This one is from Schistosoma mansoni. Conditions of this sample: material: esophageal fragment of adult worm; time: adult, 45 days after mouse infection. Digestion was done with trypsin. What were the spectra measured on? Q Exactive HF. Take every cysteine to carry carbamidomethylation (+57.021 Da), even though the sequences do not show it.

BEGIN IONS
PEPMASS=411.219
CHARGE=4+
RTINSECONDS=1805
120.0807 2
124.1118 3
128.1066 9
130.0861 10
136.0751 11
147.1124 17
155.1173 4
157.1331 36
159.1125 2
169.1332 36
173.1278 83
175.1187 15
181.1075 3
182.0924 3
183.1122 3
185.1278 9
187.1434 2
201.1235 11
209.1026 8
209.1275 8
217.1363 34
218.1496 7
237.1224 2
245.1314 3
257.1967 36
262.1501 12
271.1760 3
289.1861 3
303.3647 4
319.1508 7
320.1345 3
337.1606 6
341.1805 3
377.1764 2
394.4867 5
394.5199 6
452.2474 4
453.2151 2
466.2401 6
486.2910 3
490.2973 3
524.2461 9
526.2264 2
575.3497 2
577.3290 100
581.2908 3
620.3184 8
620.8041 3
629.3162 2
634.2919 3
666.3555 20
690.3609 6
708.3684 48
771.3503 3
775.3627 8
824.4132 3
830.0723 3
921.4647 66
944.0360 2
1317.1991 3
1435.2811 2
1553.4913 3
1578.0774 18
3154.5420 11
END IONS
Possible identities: {"ALSIQAHPDKEYAAK": "near certain"}
PTMs: none | Molecular formula: C73H116N20O23 | Bond coverage: 9 of 14 | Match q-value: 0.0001 | Source protein: Mannose-6-phosphate isomerase (A0A3Q0KIY2) | Position in protein: 96-110 | Observed mass: 1640.847 Da
Peak labels: y1-17 at 130.0861, immonium Y at 136.0751, y1 at 147.1124, a2 at 157.1331, b2 at 185.1278, y2-17 at 201.1235, y2 at 218.1496, y3-18 at 271.1760, y3 at 289.1861, internal QAH at 337.1606, internal PDK at 341.1805, y4 at 452.2474, y5 at 581.2908, y11-17^2+ at 620.8041, y11^2+ at 629.3162, y7 at 824.4132, y8 at 921.4647